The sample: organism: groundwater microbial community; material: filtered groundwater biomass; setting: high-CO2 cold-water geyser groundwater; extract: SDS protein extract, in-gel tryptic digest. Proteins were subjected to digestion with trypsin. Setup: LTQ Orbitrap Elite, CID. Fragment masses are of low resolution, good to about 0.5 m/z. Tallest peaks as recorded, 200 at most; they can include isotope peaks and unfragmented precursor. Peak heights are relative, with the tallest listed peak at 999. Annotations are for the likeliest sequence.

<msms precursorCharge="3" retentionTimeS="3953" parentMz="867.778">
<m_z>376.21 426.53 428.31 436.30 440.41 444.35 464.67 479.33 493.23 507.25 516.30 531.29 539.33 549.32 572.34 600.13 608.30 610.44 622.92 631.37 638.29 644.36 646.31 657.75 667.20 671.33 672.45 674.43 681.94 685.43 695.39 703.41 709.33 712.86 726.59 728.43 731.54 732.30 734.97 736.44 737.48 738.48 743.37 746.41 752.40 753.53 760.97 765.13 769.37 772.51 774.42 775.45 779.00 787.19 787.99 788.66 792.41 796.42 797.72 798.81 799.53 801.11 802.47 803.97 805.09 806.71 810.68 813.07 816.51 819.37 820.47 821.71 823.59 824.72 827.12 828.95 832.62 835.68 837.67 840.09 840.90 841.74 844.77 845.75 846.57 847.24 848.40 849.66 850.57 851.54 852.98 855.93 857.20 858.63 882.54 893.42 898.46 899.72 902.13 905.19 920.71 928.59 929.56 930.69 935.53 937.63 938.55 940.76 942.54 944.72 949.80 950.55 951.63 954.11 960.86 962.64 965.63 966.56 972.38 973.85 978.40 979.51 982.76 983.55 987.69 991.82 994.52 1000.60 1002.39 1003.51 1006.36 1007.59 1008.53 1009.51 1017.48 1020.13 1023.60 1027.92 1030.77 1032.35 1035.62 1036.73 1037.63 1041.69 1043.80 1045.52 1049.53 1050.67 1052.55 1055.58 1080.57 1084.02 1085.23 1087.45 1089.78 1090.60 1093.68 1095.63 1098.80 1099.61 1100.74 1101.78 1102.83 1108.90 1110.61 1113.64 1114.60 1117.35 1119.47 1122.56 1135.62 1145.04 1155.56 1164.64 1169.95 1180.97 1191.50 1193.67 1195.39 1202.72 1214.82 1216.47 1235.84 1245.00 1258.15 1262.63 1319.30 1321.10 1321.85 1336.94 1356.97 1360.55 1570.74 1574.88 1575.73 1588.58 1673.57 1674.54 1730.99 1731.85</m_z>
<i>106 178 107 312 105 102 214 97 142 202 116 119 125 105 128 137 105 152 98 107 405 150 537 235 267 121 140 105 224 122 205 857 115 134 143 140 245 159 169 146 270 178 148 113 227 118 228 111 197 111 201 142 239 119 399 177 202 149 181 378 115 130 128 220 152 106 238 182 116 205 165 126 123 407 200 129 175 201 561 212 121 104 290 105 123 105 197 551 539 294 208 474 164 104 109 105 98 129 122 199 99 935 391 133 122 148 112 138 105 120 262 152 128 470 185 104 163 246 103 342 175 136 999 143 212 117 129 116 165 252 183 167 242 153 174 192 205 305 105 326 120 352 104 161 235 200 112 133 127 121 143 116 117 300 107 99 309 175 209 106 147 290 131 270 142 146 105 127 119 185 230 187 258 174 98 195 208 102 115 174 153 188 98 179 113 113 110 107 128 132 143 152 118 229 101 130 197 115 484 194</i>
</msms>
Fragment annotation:
| m/z | ion |
|---|---|
| 982.76 | y21^2 |
| 928.59 | y10 |
| 703.41 | y7 |
| 837.67 | b16^2 |
| 646.31 | y6 |
| 1730.99 | b17 |
| 855.93 | y18^2 |
| 954.11 | y20^2 |
| 638.29 | b5 |
| 787.99 | b15^2 |
| 929.56 | y10 isotope |
| 798.81 | y17^2 |
| 1032.35 | y22^2 |
| 436.30 | y9^2 |
| 1574.88 | b15 |
| 695.39 | b6 |
| 792.41 | b7 |
| 774.42 | y8 |
| 1731.85 | b17 isotope |
| 1202.72 | b11 |
| 1113.64 | y23^2 |
| 539.33 | b4 |
| 1195.39 | y24^2 |
| 376.21 | b3 |
| 549.32 | y5 |
| 1575.73 | b15 isotope |
Call: VIYYVGPVDPVGDEAVGPAGPTTATR
Certainty: 0.99
Mods: none | Chemical formula: C117H181N29O38 | Backbone bonds with an ion: 16 of 25 | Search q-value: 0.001